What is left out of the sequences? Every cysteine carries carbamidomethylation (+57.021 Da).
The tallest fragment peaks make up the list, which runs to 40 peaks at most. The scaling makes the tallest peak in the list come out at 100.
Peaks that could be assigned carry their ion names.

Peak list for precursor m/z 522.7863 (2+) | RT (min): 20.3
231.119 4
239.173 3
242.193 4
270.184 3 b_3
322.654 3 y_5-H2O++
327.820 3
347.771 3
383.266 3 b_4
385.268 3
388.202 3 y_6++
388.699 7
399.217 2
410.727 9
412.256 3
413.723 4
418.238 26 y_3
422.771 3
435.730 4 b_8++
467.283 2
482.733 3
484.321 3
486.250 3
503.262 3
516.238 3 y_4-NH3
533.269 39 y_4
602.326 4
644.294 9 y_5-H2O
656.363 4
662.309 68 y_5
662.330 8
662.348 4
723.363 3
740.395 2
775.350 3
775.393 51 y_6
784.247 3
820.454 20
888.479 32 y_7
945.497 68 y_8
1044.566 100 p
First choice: VGILEDKDR
Confidence in the match: 99%
Could also be: -
Modifications: none; Molecular formula: C44H77N13O16; Monoisotopic mass: 1043.5611 Da; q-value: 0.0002; Taxon: Caulobacter vibrioides; Order not shown by the fragments: K7-D8

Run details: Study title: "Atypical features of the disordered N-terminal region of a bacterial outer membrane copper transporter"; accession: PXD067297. Species sampled: Caulobacter vibrioides NA1000. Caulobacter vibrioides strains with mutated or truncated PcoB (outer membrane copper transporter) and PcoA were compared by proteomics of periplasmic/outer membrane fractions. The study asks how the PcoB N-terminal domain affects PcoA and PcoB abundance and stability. Peptides were produced with trypsin as the protease. Source instrument: timsTOF Pro.